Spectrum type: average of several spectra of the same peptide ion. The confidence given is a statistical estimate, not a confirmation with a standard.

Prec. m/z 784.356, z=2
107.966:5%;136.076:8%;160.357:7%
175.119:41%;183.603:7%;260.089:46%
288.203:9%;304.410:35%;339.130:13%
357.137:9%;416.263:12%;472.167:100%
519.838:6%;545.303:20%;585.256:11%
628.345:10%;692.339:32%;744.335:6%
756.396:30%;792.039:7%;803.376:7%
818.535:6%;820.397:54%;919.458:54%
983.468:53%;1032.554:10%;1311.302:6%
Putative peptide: Q(-17.03)TSGDLYQM(+15.99)EQIR
Conf.: 0.99
Alternative assignments: none in contention
Source protein: N-acetylneuraminate lyase (nanA, P0A6L4)
Residues: 166-178
Species: Escherichia coli
Fragment annotation:
107.966:5% (unknown);136.076:8% (Y immonium);160.357:7% (unknown)
175.119:41% (y1+);183.603:7% (unknown);260.089:46% (SGD internal)
288.203:9% (y2+);304.410:35% (unknown);339.130:13% (b4-H2O+)
357.137:9% (b4+);416.263:12% (y3+);472.167:100% (b5+)
519.838:6% (unknown);545.303:20% (y4+);585.256:11% (b6+)
628.345:10% (y5-CH4SO+);692.339:32% (y5+);744.335:6% (unknown)
756.396:30% (y6-CH4SO+);792.039:7% (unknown);803.376:7% (y6-NH3+)
818.535:6% (unknown);820.397:54% (y6+);919.458:54% (y7-CH4SO+)
983.468:53% (y7+);1032.554:10% (y8-CH4SO+);1311.302:6% (unknown)

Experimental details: Taxonomy: Escherichia coli. The method of fragmentation was HCD.